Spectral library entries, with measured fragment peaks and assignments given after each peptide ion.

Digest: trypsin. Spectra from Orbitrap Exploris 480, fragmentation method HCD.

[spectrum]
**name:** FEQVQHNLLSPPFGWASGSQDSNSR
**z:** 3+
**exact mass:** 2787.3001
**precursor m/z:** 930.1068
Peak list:
[120.082, 14] imm. F
[130.066, 3]
[157.098, 5] internal SP-CO
[159.093, 12] imm. W
[175.120, 3] y1
[185.093, 3] internal SP
[195.114, 3] internal PP
[217.135, 5]
[244.109, 3] internal GW
[245.129, 3] y2-NH3
[249.125, 3] a2
[262.152, 3] y2
[277.119, 3] b2
[302.151, 4] internal PFG
[314.188, 4]
[342.183, 6] internal PPF
[365.196, 2] internal VQH
[399.205, 10] internal PPFG
[405.179, 5] b3
[463.229, 17] y4
[484.754, 6]
[498.750, 2] b8^2
[504.247, 3] b4
[547.304, 4]
[557.291, 10]
[578.255, 5] y5
[585.286, 6] internal PPFGW
[589.806, 3] b10-H2O^2
[603.295, 3]
[628.330, 4]
[647.339, 5] b11^2
[656.325, 6] internal PPFGWA
[675.362, 2]
[706.316, 6] y6
[741.372, 3] a6
[743.356, 4]
[748.337, 9] y14^2
[769.368, 8] b6
[787.857, 4] y15-H2O^2
[788.357, 5] y15-H2O^2 iso1
[788.846, 2]
[793.350, 8] y7
[796.863, 100] y15^2
[840.881, 3]
[850.369, 27] y8
[883.410, 14] b7
[919.388, 2] y9-H2O
[920.382, 3] y9-NH3
[937.403, 54] y9
[968.500, 5] a8
[996.496, 22] b8
[1008.440, 39] y10
[1081.588, 3] a9
[1109.581, 17] b9
[1130.494, 3]
[1161.579, 4]
[1178.603, 32] b10-H2O
[1194.520, 13] y11
[1196.615, 27] b10
[1251.542, 24] y12
[1398.612, 11] y13
[1495.664, 21] y14
[1592.720, 7] y15
[1594.762, 3]
Confidence: near certain

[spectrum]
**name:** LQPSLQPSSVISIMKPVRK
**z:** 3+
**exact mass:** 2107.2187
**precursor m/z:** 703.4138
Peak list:
[129.103, 10] y1-H2O
[131.119, 82]
[133.062, 6]
[136.076, 11]
[157.098, 12] internal PS-CO
[159.093, 18]
[167.083, 13] internal PS-H2O
[173.057, 6]
[173.130, 16] internal SL-CO
[180.103, 9]
[185.093, 32] internal PS
[190.084, 5]
[201.125, 12] internal SL
[203.140, 18]
[208.099, 13]
[214.157, 9] a2
[225.125, 27] b2-NH3
[242.151, 68] b2
[261.129, 14]
[280.167, 23] internal PSL-H2O
[298.178, 32] internal PSL
[315.204, 17]
[329.185, 8] internal SLQ
[353.184, 6]
[371.195, 7] internal PSSV
[398.241, 11] a4
[408.228, 6] b4-H2O
[426.237, 45] b4
[484.280, 7] internal PSSVI
[499.339, 35] y4
[517.769, 6]
[538.775, 5]
[575.297, 8]
[623.037, 19] y17^3
[623.371, 34] y17^3 iso1
[627.434, 13] y5
[629.896, 5]
[657.392, 8]
[673.412, 5]
[690.365, 5]
[712.421, 8]
[718.378, 5]
[721.436, 80] y13^2
[758.475, 20] y6
[776.459, 19] y14-H2O^2
[776.955, 35] y14-NH3^2
[785.468, 7] y14^2
[842.001, 10] y15^2
[866.442, 6]
[871.561, 9] y7
[885.523, 15] y16^2
[925.544, 8] y17-NH3^2
[934.051, 54] y17^2
[958.594, 34] y8
[1034.533, 31]
[1071.678, 18] y9
[1104.538, 31]
[1106.560, 5]
[1147.624, 11]
[1175.612, 17]
[1203.610, 29]
[1313.773, 8]
[1344.815, 10] y12
[1441.863, 100] y13
Confidence: near certain

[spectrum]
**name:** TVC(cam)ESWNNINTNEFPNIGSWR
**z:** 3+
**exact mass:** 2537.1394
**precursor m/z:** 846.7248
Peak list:
[120.082, 18] imm. F
[129.103, 2]
[133.044, 10] imm. C(cam)
[147.114, 2]
[159.093, 6] imm. W
[173.130, 40] a2
[175.120, 6] y1
[198.089, 2] internal NT-H2O
[199.073, 3]
[200.140, 2] internal NI-CO
[201.125, 14] b2
[212.104, 10] internal PN
[216.099, 10] internal NT
[228.135, 2] internal NI
[229.095, 4] internal NN
[244.094, 5] internal NE
[262.087, 4] internal C(cam)E-CO
[274.121, 2] internal SW
[290.082, 11] internal C(cam)E
[325.189, 3] internal PNI
[342.180, 2] internal NNI
[345.142, 3] internal TNE
[359.103, 3] internal C(cam)ES-H2O
[361.156, 7] b3
[361.200, 3] y2
[377.115, 7] internal C(cam)ES
[399.190, 2]
[413.125, 4]
[415.222, 12] y7^2
[448.233, 4] y3
[459.186, 4] internal NTNE
[488.757, 3] y8^2
[490.200, 3] b4
[502.210, 2] internal SWNN
[505.255, 24] y4
[512.195, 2]
[559.220, 2] b5-H2O
[577.234, 3] b5
[615.292, 3]
[618.341, 9] y5
[677.238, 2]
[715.356, 2] y6-NH3
[732.385, 12] y6
[745.298, 3] b6-H2O
[774.255, 3]
[791.284, 4]
[812.414, 5] y7-NH3
[829.438, 100] y7
[859.349, 3] b7-H2O
[877.359, 2] b7
[887.340, 3]
[904.366, 3]
[974.378, 5] b8-NH3
[976.506, 30] y8
[991.399, 5] b8
[1104.485, 4] b9
[1105.554, 11] y9
[1202.550, 3]
[1219.594, 12] y10
[1303.619, 2] y11-NH3
[1320.640, 8] y11
[1416.677, 4] y12-H2O
[1417.667, 9] y12-NH3
[1434.686, 14] y12
Confidence: very likely

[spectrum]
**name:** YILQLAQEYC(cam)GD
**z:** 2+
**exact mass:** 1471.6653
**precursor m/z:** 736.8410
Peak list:
[129.103, 10]
[132.311, 9]
[133.044, 48] imm. C(cam)
[136.077, 100] imm. Y
[155.667, 10]
[167.811, 10]
[181.099, 12]
[191.068, 29] y2
[200.104, 21] internal AQ
[215.141, 13]
[218.061, 26] internal C(cam)G
[242.152, 27] internal LQ
[249.161, 50] a2
[258.110, 17] internal QE
[277.157, 33] b2
[324.105, 18] internal YC(cam)
[333.089, 9] y3-H2O
[351.099, 53] y3
[355.237, 11] internal ILQ
[390.241, 14] b3
[405.216, 10]
[407.267, 9]
[426.270, 10]
[518.302, 22] b4
[589.339, 10]
[631.385, 10] b5
[724.219, 12]
[959.529, 22] b8
[1171.147, 9]
[1206.507, 10]
[1230.334, 10]
[1282.677, 10]
Confidence: near certain